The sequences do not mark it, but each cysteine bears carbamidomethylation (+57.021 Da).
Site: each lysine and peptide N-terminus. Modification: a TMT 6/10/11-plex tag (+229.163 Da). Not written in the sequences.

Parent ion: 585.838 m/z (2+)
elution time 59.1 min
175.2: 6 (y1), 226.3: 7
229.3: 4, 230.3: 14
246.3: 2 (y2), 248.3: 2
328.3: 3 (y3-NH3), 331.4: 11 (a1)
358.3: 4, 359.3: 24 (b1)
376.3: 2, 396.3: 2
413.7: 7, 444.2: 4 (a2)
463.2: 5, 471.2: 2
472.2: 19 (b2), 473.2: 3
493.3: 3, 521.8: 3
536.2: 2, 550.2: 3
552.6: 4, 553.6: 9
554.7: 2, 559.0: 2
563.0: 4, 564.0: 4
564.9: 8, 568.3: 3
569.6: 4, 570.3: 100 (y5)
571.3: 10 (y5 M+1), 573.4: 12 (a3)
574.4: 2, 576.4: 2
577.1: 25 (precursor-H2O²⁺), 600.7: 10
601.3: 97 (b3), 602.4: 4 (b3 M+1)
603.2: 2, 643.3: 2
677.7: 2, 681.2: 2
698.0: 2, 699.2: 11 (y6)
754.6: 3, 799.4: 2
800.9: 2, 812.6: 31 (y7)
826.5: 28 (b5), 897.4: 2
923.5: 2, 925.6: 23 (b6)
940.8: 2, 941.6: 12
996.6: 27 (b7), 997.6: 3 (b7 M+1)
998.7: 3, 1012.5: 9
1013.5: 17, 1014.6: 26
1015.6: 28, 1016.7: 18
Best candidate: EIEPQVAR, 0.99
Modifications: only the fixed ones
Elemental formula: C48[13C]4H88N13[15N]O16
Calculated mass: 1169.6607 Da
Share of listed intensity explained: 64%
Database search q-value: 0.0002
Neutral mass: 1169.661 Da
Stretches of unproven order: P4-Q5

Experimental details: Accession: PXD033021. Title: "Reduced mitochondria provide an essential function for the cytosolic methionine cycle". The sample derives from Paratrimastix pyriformis. The sample: material: cells; tmt channels: differential centrifugation subcellular fractions (LOPIT). Peptides were produced with trypsin as the protease. Note that the data were acquired on Orbitrap Fusion with CID fragmentation. Fragment tolerance: 0.5 m/z.